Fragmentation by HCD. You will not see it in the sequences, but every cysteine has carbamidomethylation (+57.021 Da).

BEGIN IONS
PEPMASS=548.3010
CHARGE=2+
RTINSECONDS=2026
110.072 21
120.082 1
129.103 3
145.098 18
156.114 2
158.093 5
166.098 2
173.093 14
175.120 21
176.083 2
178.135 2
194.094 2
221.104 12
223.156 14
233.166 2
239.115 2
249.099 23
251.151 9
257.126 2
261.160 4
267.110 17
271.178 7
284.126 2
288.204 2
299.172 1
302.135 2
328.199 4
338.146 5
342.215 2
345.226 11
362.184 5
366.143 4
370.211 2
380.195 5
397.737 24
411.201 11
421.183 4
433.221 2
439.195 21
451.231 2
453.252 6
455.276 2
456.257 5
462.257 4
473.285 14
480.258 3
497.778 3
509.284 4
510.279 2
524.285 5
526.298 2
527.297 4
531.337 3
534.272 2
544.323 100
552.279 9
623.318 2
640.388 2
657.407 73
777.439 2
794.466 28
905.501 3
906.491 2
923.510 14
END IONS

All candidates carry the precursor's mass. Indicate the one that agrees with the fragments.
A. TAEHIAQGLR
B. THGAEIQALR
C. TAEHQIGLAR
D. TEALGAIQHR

Pick A, TAEHIAQGLR. b and y ion matches: 16 for A, 4 for B, 11 for C and 5 for D.

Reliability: 0.99
What each peak is: y(5) = 544.323, y(6) = 657.407, y(7) = 794.466, y(7)++ = 397.737, internal EH-H2O = 249.099, y(1) = 175.120, imm H = 110.072, b(4) = 439.195, a(2) = 145.098, internal EH = 267.110, y(4) = 473.285, internal HI-CO = 223.156, b(2) = 173.093, y(8) = 923.510, y(3) = 345.226, a(4) = 411.201, internal HI = 251.151, b(5) = 552.279, y(2)-NH3 = 271.178, y(8)-H2O++ = 453.252, internal AEH = 338.146, a(5) = 524.285, y(1)-NH3 = 158.093, internal EHI = 380.195, internal EHI-H2O = 362.184, y(4)-NH3 = 456.257, b(4)-H2O = 421.183, y(3)-NH3 = 328.199, y(5)-NH3 = 527.297, y(8)++ = 462.257, y(9)++ = 497.778, y(8)-H2O = 905.501, y(7)-NH3 = 777.439, b(6) = 623.318, y(2) = 288.204, internal EH-CO = 239.115, b(5)-H2O = 534.272, y(4)-H2O = 455.276, internal IAQG = 370.211, b(3)-H2O = 284.126, y(8)-NH3 = 906.491, internal AQG = 257.126, internal AEHI = 451.231, b(3) = 302.135, internal QGL = 299.172